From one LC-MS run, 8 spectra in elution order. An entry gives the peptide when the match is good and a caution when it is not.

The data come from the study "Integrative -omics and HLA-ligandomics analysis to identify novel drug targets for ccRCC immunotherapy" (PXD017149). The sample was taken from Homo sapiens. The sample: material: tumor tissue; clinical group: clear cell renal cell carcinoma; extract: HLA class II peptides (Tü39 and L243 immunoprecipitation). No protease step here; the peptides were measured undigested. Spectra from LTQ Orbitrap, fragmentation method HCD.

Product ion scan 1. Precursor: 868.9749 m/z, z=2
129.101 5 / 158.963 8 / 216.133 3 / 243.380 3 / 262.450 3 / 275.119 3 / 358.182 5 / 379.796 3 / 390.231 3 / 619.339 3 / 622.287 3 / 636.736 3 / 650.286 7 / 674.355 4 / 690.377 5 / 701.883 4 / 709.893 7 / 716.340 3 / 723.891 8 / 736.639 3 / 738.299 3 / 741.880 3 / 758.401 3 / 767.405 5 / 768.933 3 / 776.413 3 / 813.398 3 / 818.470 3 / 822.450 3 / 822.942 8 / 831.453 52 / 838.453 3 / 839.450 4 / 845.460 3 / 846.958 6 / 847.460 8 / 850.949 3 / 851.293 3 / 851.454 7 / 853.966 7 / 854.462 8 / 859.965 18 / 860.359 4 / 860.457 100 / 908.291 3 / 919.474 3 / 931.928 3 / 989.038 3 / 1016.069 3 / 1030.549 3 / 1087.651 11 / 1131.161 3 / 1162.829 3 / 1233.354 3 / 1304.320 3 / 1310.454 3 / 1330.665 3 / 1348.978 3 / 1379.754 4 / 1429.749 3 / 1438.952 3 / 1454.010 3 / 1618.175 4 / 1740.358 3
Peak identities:
216.133	SK internal
358.182	b3
390.231	y4
619.339	y6
622.287	a5
650.286	b5
674.355	b11^2
690.377	y7
723.891	b12^2
758.401	b13-H2O^2
767.405	b13^2
818.470	y8
822.450	b14-H2O^2
822.942	b14-NH3^2
831.453	b14^2
859.965	p-H2O^2
860.457	p-NH3^2
919.474	b7
1030.549	b8-NH3
1087.651	y10
1379.754	y12
1429.749	b12-NH3
Possible sequences:
* SNRYERLKATQVSKG [99%]
Mods: none
Protein's organism: Homo sapiens
Stretches of unproven order: S1-R3, Y4-E5, R6-L7, T10-Q11

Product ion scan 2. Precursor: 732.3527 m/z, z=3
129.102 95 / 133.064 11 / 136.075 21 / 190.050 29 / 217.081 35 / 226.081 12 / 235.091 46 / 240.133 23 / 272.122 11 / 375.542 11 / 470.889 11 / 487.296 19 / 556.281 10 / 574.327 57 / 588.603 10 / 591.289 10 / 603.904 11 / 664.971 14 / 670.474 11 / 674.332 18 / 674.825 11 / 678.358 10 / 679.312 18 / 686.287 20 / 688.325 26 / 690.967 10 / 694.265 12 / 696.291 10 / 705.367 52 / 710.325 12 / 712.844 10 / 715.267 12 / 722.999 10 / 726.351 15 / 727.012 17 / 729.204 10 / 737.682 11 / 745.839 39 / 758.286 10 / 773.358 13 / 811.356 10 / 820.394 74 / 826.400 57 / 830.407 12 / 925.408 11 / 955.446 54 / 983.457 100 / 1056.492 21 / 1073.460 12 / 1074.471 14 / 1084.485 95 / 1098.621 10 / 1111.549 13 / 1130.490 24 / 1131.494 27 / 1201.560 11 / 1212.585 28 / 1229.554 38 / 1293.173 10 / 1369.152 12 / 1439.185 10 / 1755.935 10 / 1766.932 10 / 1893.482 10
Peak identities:
136.075	Imm-Y
226.081	b2-H2O
487.296	y5
556.281	y10^2
574.327	y6
688.325	b11^2
705.367	y7
726.351	p-H2O^3
745.839	b12^2
811.356	b13^2
820.394	y8
826.400	b7
955.446	b8
983.457	y9
1056.492	a9
1084.485	b9
1111.549	y10
1212.585	b10
Possible sequences:
* (+42.01)-SNPRSLEEEKYDMSGARLA [90%]
Mods: acetylation on the N-terminus
Protein's organism: Homo sapiens
Stretches of unproven order: S1-E7, G15-A19

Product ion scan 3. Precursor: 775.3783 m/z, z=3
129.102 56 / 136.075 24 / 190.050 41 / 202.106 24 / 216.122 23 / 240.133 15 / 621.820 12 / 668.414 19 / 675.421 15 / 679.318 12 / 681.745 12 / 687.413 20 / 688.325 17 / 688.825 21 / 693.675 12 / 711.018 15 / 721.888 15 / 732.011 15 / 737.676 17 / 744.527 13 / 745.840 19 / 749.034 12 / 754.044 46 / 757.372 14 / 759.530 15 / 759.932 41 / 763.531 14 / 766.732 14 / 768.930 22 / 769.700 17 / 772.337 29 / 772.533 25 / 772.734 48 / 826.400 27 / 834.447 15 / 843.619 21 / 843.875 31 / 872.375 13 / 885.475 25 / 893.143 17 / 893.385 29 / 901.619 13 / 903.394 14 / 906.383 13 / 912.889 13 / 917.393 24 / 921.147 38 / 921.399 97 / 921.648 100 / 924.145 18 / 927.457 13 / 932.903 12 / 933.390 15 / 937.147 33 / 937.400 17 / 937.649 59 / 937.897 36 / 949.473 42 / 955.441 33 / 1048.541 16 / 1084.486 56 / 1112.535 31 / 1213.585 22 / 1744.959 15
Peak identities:
136.075	Imm-Y
679.318	b11-H2O^2
687.413	y7
688.325	b11^2
688.825	b11^2 isotope
745.840	b12^2
754.044	p-CH4SO^3
769.700	p-NH3^3
826.400	b7
834.447	y8
885.475	y9-CH4SO
927.457	a8
949.473	y9
955.441	b8
1048.541	y10-CH4SO
1084.486	b9
1112.535	y10
Possible sequences:
* (+42.01)-SNPRSLEEEKYDM(+15.99)SGARLAL [90%]
Mods: acetylation on the N-terminus and oxidation on M13
Protein's organism: Homo sapiens
Stretches of unproven order: S1-E7, S14-L20

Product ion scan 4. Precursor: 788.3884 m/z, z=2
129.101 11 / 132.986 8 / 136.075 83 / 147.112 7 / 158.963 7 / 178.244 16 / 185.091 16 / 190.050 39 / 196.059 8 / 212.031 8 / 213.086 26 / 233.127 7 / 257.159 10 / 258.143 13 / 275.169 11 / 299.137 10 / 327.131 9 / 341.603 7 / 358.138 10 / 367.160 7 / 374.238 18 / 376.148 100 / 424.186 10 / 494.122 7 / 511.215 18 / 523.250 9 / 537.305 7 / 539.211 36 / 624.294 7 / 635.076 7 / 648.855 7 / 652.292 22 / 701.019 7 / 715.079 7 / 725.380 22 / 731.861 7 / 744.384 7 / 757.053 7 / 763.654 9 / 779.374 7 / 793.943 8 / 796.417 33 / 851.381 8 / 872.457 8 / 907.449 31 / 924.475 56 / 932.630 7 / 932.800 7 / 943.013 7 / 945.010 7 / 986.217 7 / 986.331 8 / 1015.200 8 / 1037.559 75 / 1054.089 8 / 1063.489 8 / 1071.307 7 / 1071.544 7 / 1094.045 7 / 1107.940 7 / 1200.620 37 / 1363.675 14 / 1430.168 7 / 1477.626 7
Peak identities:
129.101	y1-H2O
136.075	Imm-Y
147.112	y1
185.091	a2
213.086	b2
257.159	y2-H2O
258.143	y2-NH3
275.169	y2
299.137	YY-CO internal
327.131	YY internal
358.138	b3-H2O
374.238	y3
376.148	b3
424.186	PYY internal
511.215	a4
537.305	y4
539.211	b4
624.294	a5
652.292	b5
725.380	y6
779.374	p-H2O^2
796.417	y7
851.381	b7
907.449	y8-NH3
924.475	y8
1037.559	y9
1200.620	y10
1363.675	y11
Possible sequences:
* DPYYIQASTYVQK [99%]
Mods: none
Protein's organism: Homo sapiens
Stretches of unproven order: D1-P2, S8-T9

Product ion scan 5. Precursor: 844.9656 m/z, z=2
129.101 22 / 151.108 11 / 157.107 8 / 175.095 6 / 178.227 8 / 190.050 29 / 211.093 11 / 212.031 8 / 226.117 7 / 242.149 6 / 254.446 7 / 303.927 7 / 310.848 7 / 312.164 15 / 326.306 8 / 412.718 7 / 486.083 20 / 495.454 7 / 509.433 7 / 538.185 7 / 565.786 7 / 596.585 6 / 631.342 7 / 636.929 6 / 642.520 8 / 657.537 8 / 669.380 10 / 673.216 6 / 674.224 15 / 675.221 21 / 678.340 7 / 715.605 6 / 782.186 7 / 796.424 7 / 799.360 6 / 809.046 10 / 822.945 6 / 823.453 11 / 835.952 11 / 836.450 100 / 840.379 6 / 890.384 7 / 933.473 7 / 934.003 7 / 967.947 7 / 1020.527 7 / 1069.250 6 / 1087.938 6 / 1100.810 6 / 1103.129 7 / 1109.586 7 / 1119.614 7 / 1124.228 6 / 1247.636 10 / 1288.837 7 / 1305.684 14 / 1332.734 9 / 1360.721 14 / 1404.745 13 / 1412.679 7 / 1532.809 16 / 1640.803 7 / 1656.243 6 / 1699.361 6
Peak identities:
157.107	y1-H2O
312.164	y3-NH3
565.786	b10-H2O^2
669.380	b5
835.952	p-H2O^2
836.450	p-NH3^2
933.473	b7
1020.527	y10
1119.614	y11
1247.636	b11
1305.684	y12
1332.734	a12
1360.721	b12
1404.745	y13
1532.809	y14
Possible sequences:
* RQVWVYTGASVLGPR [99%]
Mods: none
Protein's organism: Homo sapiens
Stretches of unproven order: Y6-T7, G8-V11, G13-R15

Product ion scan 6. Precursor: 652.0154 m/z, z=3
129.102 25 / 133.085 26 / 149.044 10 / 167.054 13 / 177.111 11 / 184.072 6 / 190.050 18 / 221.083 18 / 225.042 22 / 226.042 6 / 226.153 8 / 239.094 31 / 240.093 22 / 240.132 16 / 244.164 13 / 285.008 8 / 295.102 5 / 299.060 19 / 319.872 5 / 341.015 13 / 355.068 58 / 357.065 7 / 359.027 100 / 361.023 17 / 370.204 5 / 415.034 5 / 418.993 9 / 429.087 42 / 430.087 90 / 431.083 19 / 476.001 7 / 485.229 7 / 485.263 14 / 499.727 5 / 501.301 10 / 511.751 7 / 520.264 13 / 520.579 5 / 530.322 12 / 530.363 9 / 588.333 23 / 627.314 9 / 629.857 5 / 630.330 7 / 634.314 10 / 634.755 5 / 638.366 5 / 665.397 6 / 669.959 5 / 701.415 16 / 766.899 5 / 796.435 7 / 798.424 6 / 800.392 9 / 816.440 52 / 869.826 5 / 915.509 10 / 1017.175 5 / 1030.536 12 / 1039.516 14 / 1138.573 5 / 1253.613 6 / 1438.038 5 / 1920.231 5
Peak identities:
129.102	y1-H2O
226.153	y2-H2O
240.132	b2
244.164	y2
370.204	y4-H2O
501.301	y5
511.751	b9-NH3^2
520.264	b9^2
588.333	y6
627.314	b11^2
665.397	b6
701.415	y7
796.435	b7
798.424	y8-H2O
816.440	y8
915.509	y9
1030.536	y10
1039.516	b9
1138.573	b10
1253.613	b11
Possible sequences:
* (-17.03)-QKPKISMQDVDLSLGSPK [99%]
Mods: cyclisation to pyroglutamate on the N-terminus
Protein's organism: Homo sapiens
Stretches of unproven order: Q1-K2, P3-S6, L14-S16, P17-K18

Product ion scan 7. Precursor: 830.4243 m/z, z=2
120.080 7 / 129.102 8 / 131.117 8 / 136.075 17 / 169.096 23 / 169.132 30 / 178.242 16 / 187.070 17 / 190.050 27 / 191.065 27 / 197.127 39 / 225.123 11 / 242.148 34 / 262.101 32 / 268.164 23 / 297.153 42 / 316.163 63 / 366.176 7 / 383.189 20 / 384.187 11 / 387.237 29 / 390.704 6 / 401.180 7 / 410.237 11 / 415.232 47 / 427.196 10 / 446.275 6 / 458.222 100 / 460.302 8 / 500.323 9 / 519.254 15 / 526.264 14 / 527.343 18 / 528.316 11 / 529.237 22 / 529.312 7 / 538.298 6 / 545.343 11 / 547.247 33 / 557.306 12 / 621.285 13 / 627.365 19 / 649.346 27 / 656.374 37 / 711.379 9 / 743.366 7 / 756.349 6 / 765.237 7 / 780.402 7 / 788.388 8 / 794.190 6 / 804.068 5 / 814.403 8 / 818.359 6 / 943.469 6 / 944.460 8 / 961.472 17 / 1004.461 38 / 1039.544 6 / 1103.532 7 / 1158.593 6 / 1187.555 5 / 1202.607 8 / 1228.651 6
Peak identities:
191.065	y2
268.164	LGP internal
383.189	LGPD internal
384.187	LGPD internal isotope
458.222	y5
557.306	y6
649.346	b13-H2O^2
656.374	y7
814.403	y9
943.469	y10-H2O
961.472	y10
1004.461	b10
1039.544	b11-CH4SO
1103.532	b11
1202.607	b12
Possible sequences:
* RLSGGDLM(+15.99)SAVVLGPDG [40%]
* another sequence or form [60%]

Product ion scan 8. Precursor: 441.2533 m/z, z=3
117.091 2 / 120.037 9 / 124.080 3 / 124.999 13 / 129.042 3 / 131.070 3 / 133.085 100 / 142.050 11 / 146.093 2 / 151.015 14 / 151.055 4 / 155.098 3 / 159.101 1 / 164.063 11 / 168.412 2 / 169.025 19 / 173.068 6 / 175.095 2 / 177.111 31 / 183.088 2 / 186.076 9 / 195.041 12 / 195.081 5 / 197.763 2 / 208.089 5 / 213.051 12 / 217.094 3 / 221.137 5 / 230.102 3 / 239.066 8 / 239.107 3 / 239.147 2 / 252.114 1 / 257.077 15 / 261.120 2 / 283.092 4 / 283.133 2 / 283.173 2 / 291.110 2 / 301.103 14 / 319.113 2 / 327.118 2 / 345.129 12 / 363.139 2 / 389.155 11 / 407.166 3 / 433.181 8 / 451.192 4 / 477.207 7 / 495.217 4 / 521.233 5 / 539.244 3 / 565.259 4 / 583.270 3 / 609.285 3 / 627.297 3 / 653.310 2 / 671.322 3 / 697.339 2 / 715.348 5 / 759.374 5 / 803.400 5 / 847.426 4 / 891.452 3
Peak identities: -
Possible sequences: unidentified